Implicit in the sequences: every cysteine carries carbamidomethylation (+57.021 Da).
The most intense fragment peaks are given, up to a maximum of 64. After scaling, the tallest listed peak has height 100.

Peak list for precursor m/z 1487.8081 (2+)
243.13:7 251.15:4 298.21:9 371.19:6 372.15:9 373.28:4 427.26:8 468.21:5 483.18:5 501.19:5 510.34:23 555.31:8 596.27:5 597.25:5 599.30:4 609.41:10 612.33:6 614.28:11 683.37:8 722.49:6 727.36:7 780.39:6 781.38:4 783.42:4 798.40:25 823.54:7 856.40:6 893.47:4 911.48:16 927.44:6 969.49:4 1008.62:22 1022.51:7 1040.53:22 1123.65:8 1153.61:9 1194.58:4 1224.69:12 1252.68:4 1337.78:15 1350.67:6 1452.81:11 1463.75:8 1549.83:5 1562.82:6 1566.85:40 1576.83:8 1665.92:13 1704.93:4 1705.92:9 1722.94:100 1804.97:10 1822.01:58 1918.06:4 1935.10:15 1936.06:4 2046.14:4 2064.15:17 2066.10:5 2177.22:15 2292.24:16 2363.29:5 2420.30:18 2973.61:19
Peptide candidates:
1. ALLEQGADIEIVGVNDLTDNATLVHLLK (almost certain, 99%)
Modifications: none
Formula: C131H220N34O44
Explained intensity: 83%
Source protein: Glyceraldehyde-3-phosphate dehydrogenase 2 (gap2, A0ABY3Z951)
Residues: 20-47
Neutral mass: 2973.602 Da
Order not shown by the fragments: A1-L3, N20-A21, L26-K28
Peak assignments:
243.13,internal-LE
251.15,internal-HL
298.21,b3
371.19,internal-LEQ
372.15,internal-QGAD
373.28,y3
427.26,b4
510.34,y4
555.31,b5
609.41,y5
612.33,b6
683.37,b7
722.49,y6
780.39,b8-H2O
781.38,b8-NH3
798.40,b8
823.54,y7
893.47,b9-H2O
911.48,b9
1008.62,y9
1022.51,b10-H2O
1040.53,b10
1123.65,y10
1153.61,b11
1224.69,y11
1252.68,b12
1337.78,y12
1452.81,y13
1549.83,y14-NH3
1566.85,y14
1665.92,y15
1704.93,y16-H2O
1705.92,y16-NH3
1722.94,y16
1804.97,y17-NH3
1822.01,y17
1918.06,y18-NH3
1935.10,y18
2046.14,y19-H2O
2064.15,y19
2177.22,y20
2292.24,y21
2363.29,y22
2420.30,y23

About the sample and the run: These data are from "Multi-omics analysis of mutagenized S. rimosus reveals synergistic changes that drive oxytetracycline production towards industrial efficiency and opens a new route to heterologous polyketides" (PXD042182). Organism: Streptomyces rimosus subsp. rimosus. The sample: material: cells. Proteins were digested with trypsin. Acquisition was done on Q Exactive HF. Peaks come from MaxQuant's processed lists, in which most multiply charged fragments are given as 1+.